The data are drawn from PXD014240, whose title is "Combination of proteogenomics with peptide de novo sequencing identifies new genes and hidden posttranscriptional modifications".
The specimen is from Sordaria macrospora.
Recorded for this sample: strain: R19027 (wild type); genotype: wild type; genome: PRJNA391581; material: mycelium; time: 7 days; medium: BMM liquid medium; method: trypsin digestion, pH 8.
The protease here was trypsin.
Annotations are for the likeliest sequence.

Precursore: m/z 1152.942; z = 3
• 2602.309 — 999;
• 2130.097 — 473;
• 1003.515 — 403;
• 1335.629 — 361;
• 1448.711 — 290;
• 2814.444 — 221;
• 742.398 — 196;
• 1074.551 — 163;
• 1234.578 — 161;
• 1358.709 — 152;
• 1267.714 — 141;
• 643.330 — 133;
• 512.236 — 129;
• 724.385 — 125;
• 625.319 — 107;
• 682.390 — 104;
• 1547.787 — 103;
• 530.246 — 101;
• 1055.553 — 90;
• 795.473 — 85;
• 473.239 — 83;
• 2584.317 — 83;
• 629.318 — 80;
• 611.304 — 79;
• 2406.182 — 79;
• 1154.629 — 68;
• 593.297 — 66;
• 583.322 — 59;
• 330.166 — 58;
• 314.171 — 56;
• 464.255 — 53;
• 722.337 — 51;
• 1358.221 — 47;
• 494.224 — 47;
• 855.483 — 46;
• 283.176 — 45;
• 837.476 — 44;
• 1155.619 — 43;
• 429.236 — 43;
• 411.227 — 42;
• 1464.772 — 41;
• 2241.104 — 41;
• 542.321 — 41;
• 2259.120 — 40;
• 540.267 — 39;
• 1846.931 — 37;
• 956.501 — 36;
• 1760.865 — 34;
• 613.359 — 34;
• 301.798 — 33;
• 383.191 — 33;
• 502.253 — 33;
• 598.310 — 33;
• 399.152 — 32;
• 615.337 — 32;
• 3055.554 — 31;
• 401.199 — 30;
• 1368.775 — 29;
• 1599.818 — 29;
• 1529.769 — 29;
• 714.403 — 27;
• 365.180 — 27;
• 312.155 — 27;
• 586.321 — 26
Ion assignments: {"y4": 464.255, "y5 +E": 593.297, "y6 +E": 722.337, "y9 +PAL": 1003.515, "y9(2+)": 502.253, "y10 +A": 1074.551, "y11 +C(cam)": 1234.578, "y12 +T": 1335.629, "y13 +I": 1448.711, "y14 +V": 1547.787, "y16 +NV": 1760.865, "y20": 2130.097, "y21 +E": 2259.120, "y22 +F": 2406.182, "y24 +PV": 2602.309, "y25(2+) +L": 1358.221, "y26 +V": 2814.444, "b3 +EAL": 314.171, "b4 +S": 401.199, "b5 +E": 530.246, "b6 +I": 643.330, "b7 +V": 742.398, "b8 +L": 855.483, "y14-H2O": 1529.769, "y21-H2O": 2241.104, "y24-H2O": 2584.317, "b4-H2O": 383.191, "b5-H2O": 512.236, "b6-H2O": 625.319, "b7-H2O": 724.385, "b8-H2O": 837.476, "a6": 615.337, "a7": 714.403, "int. PGK": 283.176, "int. LSE-H2O": 312.155, "int. LSE": 330.166, "int. PALE": 411.227, "int. SEIV": 429.236, "int. PVFE": 473.239, "int. PALEE": 540.267, "int. PGKSNV": 583.322}
Candidate sequences: {"EALSEIVLPVFEPGKSNVVITC(cam)APALEESMVK": "99%"}
Mods: carbamidomethylation on C22 | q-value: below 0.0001 | Protein: Presequence protease, mitochondrial (SMACR_03974, A0A8S9A2H5) | Residues: 963-994 | Residues the ladder does not order: E1-L3, P9-V10, P13-S16, N17-V18, P24-L26, S29-K32